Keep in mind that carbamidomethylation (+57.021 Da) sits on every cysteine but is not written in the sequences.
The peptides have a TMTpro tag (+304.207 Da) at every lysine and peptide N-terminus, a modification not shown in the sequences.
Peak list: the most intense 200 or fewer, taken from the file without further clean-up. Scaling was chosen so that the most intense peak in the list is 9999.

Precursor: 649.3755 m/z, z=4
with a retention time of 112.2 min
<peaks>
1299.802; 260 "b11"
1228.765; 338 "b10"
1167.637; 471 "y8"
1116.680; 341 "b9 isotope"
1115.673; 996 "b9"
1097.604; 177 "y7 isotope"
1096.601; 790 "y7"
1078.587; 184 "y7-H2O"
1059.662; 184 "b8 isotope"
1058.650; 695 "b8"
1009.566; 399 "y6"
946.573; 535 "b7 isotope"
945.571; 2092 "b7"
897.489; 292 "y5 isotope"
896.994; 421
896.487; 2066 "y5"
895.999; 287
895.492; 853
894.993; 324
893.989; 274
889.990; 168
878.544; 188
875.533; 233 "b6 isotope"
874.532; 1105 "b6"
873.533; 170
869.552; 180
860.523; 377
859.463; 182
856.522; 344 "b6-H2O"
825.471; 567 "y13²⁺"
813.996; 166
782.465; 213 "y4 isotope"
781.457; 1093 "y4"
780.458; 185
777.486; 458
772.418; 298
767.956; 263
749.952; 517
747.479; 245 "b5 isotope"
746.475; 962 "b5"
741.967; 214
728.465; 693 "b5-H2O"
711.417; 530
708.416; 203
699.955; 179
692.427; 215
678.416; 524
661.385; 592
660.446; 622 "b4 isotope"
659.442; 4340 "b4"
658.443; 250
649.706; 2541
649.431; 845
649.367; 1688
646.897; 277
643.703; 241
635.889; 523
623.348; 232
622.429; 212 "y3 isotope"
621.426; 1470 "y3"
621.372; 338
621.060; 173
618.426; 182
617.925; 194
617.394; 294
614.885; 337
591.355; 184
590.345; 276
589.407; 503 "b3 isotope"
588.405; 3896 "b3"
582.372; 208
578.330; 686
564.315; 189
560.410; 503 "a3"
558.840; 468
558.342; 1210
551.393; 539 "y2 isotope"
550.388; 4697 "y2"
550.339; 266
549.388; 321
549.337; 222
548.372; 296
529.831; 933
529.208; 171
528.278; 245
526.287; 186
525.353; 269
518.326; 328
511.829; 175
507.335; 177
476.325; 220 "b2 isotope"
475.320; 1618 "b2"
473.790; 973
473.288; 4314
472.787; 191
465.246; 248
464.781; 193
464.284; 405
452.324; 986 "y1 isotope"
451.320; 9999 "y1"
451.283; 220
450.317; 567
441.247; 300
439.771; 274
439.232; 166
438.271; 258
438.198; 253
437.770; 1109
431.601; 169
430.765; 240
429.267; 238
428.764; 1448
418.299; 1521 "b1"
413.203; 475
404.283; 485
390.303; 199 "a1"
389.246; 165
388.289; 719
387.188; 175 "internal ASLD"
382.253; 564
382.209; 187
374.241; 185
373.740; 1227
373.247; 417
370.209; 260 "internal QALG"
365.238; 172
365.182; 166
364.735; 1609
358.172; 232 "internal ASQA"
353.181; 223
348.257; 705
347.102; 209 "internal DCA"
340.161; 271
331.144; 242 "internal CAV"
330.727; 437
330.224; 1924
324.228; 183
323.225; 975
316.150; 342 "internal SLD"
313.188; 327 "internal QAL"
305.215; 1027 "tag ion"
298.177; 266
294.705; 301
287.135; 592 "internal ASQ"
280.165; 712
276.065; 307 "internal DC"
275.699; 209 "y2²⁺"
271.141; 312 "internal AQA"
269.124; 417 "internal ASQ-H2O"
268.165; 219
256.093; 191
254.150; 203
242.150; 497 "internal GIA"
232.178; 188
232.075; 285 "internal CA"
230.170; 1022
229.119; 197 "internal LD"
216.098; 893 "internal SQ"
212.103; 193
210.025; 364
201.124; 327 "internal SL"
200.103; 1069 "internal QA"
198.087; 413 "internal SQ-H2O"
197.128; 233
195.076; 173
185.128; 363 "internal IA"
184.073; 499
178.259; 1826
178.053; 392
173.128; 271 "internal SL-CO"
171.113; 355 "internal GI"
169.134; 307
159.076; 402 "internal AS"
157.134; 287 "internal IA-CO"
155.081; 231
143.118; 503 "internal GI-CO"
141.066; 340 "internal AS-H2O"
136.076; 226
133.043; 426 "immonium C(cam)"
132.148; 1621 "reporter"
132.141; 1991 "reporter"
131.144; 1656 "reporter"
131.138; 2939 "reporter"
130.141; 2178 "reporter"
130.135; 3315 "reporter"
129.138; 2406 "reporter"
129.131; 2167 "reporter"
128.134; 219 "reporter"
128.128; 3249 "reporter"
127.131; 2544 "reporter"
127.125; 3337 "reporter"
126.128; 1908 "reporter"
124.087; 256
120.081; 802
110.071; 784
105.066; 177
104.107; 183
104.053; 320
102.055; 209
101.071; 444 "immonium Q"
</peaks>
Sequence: IGIASQALGIAQASLDCAVK (near certain)
Chemical formula: C101[13C]14H198N26[15N]4O34S
Calculated mass: 2593.4759 Da
Precursor mass error: -1.1 ppm
Intensity explained: 61%
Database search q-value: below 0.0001
Protein: Short-chain specific acyl-CoA dehydrogenase, mitochondrial (Acads, Q07417)
Protein positions: 273-292
Order not shown by the fragments: none

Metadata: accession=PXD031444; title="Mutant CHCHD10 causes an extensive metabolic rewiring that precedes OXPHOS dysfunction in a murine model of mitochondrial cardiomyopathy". Biological source: Mus musculus. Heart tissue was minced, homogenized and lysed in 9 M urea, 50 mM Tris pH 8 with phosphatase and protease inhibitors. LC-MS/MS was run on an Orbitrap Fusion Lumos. Sample conditions: material: heart. Digested with trypsin. Instrument and fragmentation method: Orbitrap Fusion Lumos, HCD.